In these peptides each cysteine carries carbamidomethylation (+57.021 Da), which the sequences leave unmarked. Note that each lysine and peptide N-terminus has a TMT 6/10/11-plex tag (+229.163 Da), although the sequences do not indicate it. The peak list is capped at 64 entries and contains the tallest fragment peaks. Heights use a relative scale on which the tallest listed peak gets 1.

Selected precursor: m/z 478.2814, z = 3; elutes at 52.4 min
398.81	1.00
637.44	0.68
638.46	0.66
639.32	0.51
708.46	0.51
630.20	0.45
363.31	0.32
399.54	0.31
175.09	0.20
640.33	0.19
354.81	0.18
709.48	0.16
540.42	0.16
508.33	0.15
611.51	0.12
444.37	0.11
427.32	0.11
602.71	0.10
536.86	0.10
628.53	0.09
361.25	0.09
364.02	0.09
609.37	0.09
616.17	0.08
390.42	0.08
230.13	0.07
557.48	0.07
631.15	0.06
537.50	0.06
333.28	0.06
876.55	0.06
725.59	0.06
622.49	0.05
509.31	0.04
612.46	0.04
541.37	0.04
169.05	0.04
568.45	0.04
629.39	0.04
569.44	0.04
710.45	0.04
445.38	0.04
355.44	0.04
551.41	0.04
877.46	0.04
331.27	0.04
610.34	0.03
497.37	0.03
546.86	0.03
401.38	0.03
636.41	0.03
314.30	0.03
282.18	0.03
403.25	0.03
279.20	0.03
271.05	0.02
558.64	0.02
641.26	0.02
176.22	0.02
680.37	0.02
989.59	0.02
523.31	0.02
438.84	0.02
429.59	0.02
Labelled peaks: 175.09 (y1) | 331.27 (y2) | 444.37 (y3) | 557.48 (y4) | 628.53 (y5) | 725.59 (y6) | 363.31 (y6^2) | 398.81 (y7^2) | 536.86 (y9^2) | 361.25 (b1) | 508.33 (b2) | 637.44 (b3) | 708.46 (b4) | 403.25 (b5^2) | 876.55 (b6) | 438.84 (b6^2) | 989.59 (b7) | 630.20 (b9^2) | 314.30 (y2-17) | 427.32 (y3-17) | 540.42 (y4-17) | 611.51 (y5-17) | 333.28 (a1) | 609.37 (a3) | 445.38 (y3 M+1) | 509.31 (b2 M+1) | 541.37 (y4-17 M+1) | 558.64 (y4 M+1) | 612.46 (y5-17 M+1) | 629.39 (y5 M+1) | 709.48 (b4 M+1) | 877.46 (b6 M+1)
Putative IDs: {"MFEAPALLRR": "99%"}
Mods: only the fixed ones | Elemental formula: C62[13C]4H110N17[15N]O15S | Monoisotopic mass: 1431.8223 Da | Cleavages seen: 9 of 9 | Protein's organism: Pelagomonas calceolata | Precursor neutral mass: 1431.822 Da | Order taken from the database: none

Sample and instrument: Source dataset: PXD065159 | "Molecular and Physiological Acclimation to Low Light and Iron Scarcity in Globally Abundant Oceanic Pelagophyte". The analysed material came from Pelagomonas calceolata. Recorded for this sample: strain: CCMP1756; material: cells; medium: Aquil synthetic seawater; mixed conditions: iron replete, deplete and resupply at high and low light, day and night, plus pooled reference; fraction: 9. Proteolysis was carried out with trypsin. Fragmentation by CID; spectra measured on LTQ Orbitrap Velos. Fragment masses are of low resolution, good to about 0.5 m/z.